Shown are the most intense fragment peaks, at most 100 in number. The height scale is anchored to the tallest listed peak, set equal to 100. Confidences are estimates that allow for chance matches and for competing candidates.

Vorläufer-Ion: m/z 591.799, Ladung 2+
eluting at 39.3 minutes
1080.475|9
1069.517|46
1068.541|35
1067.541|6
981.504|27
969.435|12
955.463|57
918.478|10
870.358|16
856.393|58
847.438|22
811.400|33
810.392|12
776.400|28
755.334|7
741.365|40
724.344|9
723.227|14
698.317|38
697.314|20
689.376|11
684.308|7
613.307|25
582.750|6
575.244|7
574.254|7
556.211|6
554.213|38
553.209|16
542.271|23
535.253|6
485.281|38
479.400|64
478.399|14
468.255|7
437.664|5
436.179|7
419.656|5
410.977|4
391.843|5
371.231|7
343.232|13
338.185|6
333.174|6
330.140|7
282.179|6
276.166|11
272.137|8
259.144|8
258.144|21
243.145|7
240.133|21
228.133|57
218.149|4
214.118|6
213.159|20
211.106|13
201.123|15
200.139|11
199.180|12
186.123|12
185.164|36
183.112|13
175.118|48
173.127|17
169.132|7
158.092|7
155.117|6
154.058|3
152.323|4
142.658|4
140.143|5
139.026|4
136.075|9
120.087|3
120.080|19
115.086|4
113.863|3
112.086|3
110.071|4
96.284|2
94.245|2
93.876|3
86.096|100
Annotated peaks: 86.096 (immonium L/I) | 856.393 (y7) | 955.463 (y8) | 228.133 (b2) | 175.118 (y1) | 1069.517 (y9) | 741.365 (y6) | 613.307 (y5) | 542.271 (y4) | 120.080 (immonium F) | 211.106 (b2-NH3) | 200.139 (a2) | 136.075 (immonium Y) | 724.344 (y6-NH3) | 158.092 (y1-NH3) | 535.253 (y9^2) | 338.185 (y2) | 112.086 (immonium R-NH3)
Best candidate: INVDQAGFYR
Certainty: 99%
Molecular formula: C53H79N15O16
Share of listed intensity explained: 39%
Precursor neutral mass: 1181.583 Da
Apparently also in the isolation window: ISGLIYEETR/2 at m/z 590.81, with 201.123 (b2) | 258.144 (b3) | 276.166 (y2) | 371.231 (b4) | 697.314 (y5) | 810.392 (y6) | 1067.541 (y9)

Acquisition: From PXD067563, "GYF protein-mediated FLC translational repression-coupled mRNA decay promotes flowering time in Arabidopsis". Sample source (organism): Arabidopsis thaliana. Recorded for this sample: material: seedlings; time: 1 week old; genotype: wild type; treatment: GFP-Trap pull-down; extract: GFP-Trap immunoprecipitate, on-bead digest. Digestion protease: trypsin. Data were collected with HCD fragmentation on Orbitrap Eclipse.